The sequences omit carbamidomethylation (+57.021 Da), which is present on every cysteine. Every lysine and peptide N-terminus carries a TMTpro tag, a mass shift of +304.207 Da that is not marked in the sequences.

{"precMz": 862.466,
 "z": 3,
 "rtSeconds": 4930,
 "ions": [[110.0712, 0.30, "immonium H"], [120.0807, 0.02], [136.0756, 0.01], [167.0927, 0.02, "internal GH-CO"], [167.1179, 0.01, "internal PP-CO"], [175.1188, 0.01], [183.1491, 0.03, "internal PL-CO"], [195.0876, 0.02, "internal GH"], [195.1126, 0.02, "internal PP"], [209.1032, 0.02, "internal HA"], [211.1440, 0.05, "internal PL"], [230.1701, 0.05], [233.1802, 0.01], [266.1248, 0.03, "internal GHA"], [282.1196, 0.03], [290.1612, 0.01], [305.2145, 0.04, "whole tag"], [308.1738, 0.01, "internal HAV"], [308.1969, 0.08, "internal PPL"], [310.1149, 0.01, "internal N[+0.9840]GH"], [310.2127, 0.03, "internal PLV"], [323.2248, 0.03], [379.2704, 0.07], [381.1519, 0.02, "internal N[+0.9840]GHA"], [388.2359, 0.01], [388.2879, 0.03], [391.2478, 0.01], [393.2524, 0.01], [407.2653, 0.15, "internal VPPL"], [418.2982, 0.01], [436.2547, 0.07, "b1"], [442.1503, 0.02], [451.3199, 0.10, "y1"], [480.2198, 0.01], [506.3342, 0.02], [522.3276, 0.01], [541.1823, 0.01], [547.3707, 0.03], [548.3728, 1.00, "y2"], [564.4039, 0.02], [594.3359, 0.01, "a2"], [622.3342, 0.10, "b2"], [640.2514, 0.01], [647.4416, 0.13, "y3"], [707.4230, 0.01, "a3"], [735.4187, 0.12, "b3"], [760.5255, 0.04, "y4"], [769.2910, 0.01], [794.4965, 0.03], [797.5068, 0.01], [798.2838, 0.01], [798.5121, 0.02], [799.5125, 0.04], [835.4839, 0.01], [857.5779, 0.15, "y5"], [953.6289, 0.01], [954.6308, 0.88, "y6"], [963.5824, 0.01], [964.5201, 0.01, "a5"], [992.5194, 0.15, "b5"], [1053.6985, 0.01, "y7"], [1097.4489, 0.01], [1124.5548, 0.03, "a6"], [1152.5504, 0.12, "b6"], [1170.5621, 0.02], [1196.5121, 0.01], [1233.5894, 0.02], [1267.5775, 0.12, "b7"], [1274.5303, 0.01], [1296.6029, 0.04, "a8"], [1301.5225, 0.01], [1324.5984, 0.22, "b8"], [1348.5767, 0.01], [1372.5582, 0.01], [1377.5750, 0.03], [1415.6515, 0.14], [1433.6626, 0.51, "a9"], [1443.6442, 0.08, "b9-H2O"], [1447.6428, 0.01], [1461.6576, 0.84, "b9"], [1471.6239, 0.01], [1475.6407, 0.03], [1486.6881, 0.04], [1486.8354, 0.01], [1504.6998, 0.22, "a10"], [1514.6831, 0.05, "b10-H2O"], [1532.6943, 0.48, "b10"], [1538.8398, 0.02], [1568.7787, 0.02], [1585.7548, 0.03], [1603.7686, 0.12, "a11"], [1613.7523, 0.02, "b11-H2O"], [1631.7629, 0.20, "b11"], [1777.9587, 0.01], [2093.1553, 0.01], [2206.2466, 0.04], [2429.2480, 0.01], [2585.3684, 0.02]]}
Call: MWIQECN[+0.9840]GHAVPPLVPK
Confidence: 0.99
Modified residues: deamidation on N7; Molecular formula: C105[13C]14H187N25[15N]4O30S2; Calculated monoisotopic mass: 2584.3791 Da; Bond coverage: 15 of 16; From protein: small monomeric GTPase (Rab33a, D3ZCU8); Organism: Rattus norvegicus; Order not fixed by the main ion series: Q4-E5

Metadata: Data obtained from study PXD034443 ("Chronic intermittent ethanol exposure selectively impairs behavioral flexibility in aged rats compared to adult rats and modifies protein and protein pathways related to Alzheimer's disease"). This sample is of Rattus norvegicus origin. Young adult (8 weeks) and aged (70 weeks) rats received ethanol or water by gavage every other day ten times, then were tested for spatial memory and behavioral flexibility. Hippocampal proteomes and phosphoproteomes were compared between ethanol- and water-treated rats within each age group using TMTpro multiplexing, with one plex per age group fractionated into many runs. The sample: material: hippocampus; time: young adult (8 weeks old at start); tmt mix: ethanol gavage and water gavage rats; fraction: 10. Enzymatic digestion was performed using trypsin. Acquisition instrument: Q Exactive HF.